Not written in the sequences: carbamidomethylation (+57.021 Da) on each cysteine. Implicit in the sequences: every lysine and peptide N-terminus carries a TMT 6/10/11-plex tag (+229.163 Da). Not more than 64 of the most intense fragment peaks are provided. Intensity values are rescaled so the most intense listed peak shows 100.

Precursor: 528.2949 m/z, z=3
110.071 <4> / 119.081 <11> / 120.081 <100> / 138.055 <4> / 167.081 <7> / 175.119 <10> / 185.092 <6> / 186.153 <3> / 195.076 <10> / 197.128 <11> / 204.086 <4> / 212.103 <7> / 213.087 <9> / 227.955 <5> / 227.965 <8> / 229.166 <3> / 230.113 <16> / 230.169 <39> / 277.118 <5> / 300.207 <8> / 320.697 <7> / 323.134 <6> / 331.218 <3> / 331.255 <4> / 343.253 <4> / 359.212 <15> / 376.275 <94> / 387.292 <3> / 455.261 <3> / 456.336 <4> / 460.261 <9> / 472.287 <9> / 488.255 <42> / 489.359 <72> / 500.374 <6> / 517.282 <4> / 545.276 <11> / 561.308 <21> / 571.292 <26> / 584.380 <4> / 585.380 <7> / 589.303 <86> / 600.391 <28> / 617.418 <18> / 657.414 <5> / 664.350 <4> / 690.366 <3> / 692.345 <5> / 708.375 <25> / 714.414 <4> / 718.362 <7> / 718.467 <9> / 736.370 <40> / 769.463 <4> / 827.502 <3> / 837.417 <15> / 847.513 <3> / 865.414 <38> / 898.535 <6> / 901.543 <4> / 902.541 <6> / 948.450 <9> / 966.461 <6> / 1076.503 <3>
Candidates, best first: {"EETFETQIK": "high"}
PTMs: only the fixed ones; Monoisotopic mass: 1581.8656 Da; Error: -1.7 ppm; Matched intensity: 77%; Neutral mass: 1581.863 Da
Fragment annotation:
mz,ion
120.08,immonium F
376.28,y(1)
589.30,b(3)
489.36,y(2)
488.26,b(2)
736.37,b(4)
230.17,tag ion
865.41,b(5)
600.39,y(3)-17
571.29,b(3)-18
708.38,a(4)
561.31,a(3)
617.42,y(3)
230.11,internal TQ
359.21,b(1)
837.42,a(5)
460.26,a(2)
718.47,y(4)
948.45,b(6)-18
212.10,internal TQ-18
718.36,b(4)-18
966.46,b(6)
277.12,internal FE
847.51,y(5)
1076.50,b(7)-18
331.22,a(1)

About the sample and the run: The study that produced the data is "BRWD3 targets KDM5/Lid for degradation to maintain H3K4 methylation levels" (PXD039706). Species of origin: Drosophila melanogaster. Sample conditions: material: embryos; time: 18-24 h after egg laying; extract: anti-HA immunoprecipitation; mixed conditions: BRWD3-HA IP and Oregon-R control IP, 3 replicates each. The digest was prepared with trypsin. Mass spectrometer Orbitrap Fusion, fragmentation HCD.